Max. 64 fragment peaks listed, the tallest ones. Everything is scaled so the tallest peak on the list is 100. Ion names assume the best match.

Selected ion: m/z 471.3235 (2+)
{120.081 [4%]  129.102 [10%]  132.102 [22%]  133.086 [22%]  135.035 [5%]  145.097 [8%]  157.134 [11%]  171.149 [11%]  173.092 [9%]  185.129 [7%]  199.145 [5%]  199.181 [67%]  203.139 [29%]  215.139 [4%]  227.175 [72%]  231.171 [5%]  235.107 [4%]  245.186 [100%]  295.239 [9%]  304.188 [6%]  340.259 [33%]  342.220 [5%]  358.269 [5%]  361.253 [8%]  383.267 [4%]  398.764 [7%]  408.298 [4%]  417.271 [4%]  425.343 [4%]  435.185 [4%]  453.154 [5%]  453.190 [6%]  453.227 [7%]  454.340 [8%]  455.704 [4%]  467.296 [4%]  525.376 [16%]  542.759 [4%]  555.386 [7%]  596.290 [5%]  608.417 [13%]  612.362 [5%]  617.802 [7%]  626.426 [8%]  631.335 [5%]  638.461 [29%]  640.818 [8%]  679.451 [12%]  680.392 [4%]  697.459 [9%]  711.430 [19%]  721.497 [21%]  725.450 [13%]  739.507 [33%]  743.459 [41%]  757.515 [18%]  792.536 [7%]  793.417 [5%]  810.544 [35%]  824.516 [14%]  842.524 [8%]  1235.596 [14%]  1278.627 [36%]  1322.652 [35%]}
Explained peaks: {"810.544": "b8", "739.507": "b7", "203.139": "y2", "638.461": "b6", "132.102": "y1", "721.497": "b7-H2O", "757.515": "y7", "525.376": "b5", "157.134": "a2", "361.253": "b7-H2O++", "454.340": "internal LKLV", "185.129": "b2", "792.536": "b8-H2O", "304.188": "y3", "417.271": "y4", "408.298": "b4-H2O"}
Matches:
  ALKLVITAL, 99%
Modified residues: none; Mass error: +0.4 ppm; Share of listed intensity explained: 27%; Protein match: Protein zer-1 homolog (ZER1, Q7Z7L7); Protein's organism: Homo sapiens

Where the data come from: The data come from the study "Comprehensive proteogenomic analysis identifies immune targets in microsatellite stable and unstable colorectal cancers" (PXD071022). The sample originates from Homo sapiens. Conditions of this sample: material: primary tumor tissue (colon); clinical group: colorectal adenocarcinoma; extract: HLA class I peptides (W6/32 immunoprecipitation). Proteolytic digestion was not part of the sample preparation. Note that the instrument was Orbitrap Ascend.